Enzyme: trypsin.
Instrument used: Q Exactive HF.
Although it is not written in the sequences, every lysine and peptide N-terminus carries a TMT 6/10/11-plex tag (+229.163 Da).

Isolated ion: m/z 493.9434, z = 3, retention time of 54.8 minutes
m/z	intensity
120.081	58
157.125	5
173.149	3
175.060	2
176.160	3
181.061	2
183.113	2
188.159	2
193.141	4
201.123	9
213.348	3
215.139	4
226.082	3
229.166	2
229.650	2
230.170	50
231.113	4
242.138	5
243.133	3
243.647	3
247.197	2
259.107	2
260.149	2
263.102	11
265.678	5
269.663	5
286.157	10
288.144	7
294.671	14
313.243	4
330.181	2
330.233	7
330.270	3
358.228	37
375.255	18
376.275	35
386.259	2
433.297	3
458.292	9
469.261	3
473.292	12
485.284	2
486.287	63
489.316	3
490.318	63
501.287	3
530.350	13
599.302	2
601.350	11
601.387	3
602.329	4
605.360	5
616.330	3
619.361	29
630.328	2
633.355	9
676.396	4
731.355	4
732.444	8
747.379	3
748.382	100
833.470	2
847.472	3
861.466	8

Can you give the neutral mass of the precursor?
1478.808 Da, the result of (m/z minus 1.00728) times 3.

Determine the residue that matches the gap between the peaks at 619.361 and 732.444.
Gap of 113.083 observed, consistent with residue mass 113.084 for leucine or isoleucine (L/I).

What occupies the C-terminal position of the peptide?
K (lysine).

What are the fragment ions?
376.275 is y1 | 490.318 is y2 | 619.361 is y3 | 732.444 is y4 | 847.472 is y5 | 358.228 is b1 | 486.287 is b2 | 633.355 is b3 | 748.382 is b4 | 861.466 is b5 | 473.292 is y2-NH3 | 601.350 is y3-H2O | 602.329 is y3-NH3 | 469.261 is b2-NH3 | 616.330 is b3-NH3 | 731.355 is b4-NH3 | 330.233 is a1 | 458.292 is a2 | 605.360 is a3 | 833.470 is a5 | 215.139 is int. LE-CO | 243.133 is int. LE | 263.102 is int. FD | 120.081 is Imm-F | 230.170 is cleaved tag

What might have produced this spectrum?
QQFDLENK (high, 99%)